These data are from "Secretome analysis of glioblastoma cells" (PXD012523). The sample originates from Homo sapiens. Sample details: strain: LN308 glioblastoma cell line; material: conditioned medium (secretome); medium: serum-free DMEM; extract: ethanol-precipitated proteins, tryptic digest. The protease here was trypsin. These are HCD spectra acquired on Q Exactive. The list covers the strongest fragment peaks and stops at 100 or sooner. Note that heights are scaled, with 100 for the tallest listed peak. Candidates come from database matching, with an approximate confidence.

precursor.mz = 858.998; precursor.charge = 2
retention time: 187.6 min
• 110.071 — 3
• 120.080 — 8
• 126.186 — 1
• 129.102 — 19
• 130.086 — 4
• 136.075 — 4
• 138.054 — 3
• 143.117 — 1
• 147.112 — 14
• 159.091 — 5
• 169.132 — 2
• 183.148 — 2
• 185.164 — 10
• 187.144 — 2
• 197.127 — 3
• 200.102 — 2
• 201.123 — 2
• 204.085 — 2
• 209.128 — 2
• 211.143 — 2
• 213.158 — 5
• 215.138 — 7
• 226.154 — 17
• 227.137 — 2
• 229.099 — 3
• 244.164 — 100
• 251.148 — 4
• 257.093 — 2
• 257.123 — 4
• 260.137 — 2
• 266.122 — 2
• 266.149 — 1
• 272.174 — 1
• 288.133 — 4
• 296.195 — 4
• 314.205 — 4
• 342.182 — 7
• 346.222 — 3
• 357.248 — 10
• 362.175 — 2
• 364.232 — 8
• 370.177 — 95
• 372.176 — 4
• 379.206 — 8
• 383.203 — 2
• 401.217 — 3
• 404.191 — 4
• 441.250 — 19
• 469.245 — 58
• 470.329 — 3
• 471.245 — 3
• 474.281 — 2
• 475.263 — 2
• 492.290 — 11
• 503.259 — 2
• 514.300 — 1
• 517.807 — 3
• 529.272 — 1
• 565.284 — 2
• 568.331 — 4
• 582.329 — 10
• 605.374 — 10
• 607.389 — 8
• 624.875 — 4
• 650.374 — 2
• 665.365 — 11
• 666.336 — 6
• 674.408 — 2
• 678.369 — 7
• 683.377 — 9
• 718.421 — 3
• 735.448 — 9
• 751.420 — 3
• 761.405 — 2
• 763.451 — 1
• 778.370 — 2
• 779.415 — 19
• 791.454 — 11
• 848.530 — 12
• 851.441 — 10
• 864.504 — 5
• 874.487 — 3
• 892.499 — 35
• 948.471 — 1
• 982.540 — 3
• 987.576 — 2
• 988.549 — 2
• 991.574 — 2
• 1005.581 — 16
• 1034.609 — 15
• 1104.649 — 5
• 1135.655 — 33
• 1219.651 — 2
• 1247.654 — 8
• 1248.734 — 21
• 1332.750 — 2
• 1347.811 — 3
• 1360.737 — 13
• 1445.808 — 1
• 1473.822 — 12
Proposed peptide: C[Pyro-carbamidomethyl]ILVITWIQHLIPK
Probability correct: 75%
Could also be: n/a
Identified fragments:
| m/z | ion |
|---|---|
| 244.164 | y2 |
| 370.177 | b3 |
| 469.245 | b4 |
| 1135.655 | y9 |
| 1248.734 | y10 |
| 441.250 | a4 |
| 129.102 | y1-H2O |
| 226.154 | y2-H2O |
| 1034.609 | y8 |
| 147.112 | y1 |
| 1360.737 | b11 |
| 848.530 | y7 |
| 1473.822 | b12 |
| 492.290 | internal-IQHL |
| 665.365 | b6-H2O |
| 851.441 | b7-H2O |
| 357.248 | y3 |
| 582.329 | b5 |
| 185.164 | internal-LV-CO |
| 683.377 | b6 |
| 735.448 | y6 |
| 607.389 | y5 |
| 1247.654 | b10 |
| 379.206 | internal-IQH |
| 364.232 | internal-HLI |
| 215.138 | internal-IT |
| 342.182 | a3 |
| 159.091 | immonium W |
| 213.158 | internal-LV |
| 314.205 | internal-VIT |
| 251.148 | internal-HL |
| 296.195 | internal-VIT-H2O |
| 624.875 | y10++ |
| 288.133 | internal-TW |
| 568.331 | y9++ |
| 130.086 | y1-NH3 |
| 1347.811 | y11 |
| 470.329 | y4 |
| 110.071 | immonium H |
| 401.217 | internal-ITW |
| 718.421 | y6-NH3 |
| 517.807 | y8++ |
| 982.540 | b8 |
| 229.099 | a2 |
| 197.127 | internal-IT-H2O |
| 674.408 | y11++ |
| 266.122 | internal-QH |
| 187.144 | internal-IT-CO |
| 211.143 | internal-IP |
| 565.284 | internal-WIQH |
| 383.203 | internal-ITW-H2O |
| 183.148 | internal-IP-CO |
| 260.137 | internal-TW-CO |
| 1332.750 | a11 |
| 1219.651 | a10 |
| 257.093 | b2 |
| 227.137 | y2-NH3 |
| 514.300 | internal-ITWI |
| 529.272 | internal-TWIQ |